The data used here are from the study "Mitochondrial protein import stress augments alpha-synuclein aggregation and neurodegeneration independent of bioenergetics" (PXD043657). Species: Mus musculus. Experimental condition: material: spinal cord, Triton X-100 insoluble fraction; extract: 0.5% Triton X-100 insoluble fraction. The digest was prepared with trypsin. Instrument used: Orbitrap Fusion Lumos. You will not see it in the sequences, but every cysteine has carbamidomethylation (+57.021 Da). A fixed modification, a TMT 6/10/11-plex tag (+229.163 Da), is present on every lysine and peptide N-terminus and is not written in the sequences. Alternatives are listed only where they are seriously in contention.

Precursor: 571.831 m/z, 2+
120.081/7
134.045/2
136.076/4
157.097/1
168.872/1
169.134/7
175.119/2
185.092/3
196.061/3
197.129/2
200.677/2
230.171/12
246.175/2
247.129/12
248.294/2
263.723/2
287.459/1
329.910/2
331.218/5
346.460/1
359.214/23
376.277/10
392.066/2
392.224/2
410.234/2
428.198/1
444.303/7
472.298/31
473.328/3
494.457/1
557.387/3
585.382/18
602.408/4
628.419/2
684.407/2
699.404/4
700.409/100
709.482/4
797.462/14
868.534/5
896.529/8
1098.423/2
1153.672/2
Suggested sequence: EIIDPVLD - 99%
Molecular formula: C49[13C]4H88N9[15N]O17
Calculated monoisotopic mass: 1141.6433 Da
Cleavages seen: 7 of 7
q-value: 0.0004
From protein: Tubulin alpha-4A chain (Tuba4a, P68368)
Position in protein: 113-120
Precursor neutral mass: 1141.647 Da
Cleavage: one end was not made by the enzyme
Ions assigned: y1 at 134.045 | int PV-CO at 169.134 | int PV at 197.129 | tag ion at 230.171 | y2 at 247.129 | a1 at 331.218 | b1 at 359.214 | a2 at 444.303 | b2 at 472.298 | a3 at 557.387 | b3 at 585.382 | b4 at 700.409 | b5 at 797.462 | a6 at 868.534 | b6 at 896.529